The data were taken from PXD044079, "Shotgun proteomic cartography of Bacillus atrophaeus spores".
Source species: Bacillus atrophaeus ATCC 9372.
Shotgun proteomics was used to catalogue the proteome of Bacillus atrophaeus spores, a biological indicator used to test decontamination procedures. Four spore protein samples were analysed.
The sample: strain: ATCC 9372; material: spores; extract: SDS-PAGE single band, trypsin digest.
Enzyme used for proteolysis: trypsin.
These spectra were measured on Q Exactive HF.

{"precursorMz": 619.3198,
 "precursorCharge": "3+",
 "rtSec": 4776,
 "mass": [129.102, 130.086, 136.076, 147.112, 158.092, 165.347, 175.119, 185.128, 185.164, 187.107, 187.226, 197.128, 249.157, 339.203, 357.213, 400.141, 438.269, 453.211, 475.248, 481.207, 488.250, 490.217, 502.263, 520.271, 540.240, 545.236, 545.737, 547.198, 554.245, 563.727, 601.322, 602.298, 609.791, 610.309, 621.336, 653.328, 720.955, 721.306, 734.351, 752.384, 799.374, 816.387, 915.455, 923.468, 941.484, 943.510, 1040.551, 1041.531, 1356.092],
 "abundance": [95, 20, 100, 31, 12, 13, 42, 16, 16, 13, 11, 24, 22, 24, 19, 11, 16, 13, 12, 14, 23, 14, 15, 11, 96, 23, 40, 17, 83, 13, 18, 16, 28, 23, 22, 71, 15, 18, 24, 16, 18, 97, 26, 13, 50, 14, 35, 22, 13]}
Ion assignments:
175.119 → y1
453.211 → y3
540.240 → y4
653.328 → y5
816.387 → y6
915.455 → y7
941.484 → b9
1040.551 → b10
158.092 → y1-NH3
799.374 → y6-NH3
923.468 → b9-H2O
187.107 → int VS
136.076 → Y immonium
Best hit: KLPEGTVSEVYLSYDR, very likely, 90%
Calculated monoisotopic mass: 1854.9363 Da
Error: +0.7 ppm
Share of listed intensity explained: 42%
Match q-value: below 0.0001
From protein: YhdL (BATR1942_02375, A0ABN3ZB98)
Position in protein: 207-222
Taxon: Bacillus atrophaeus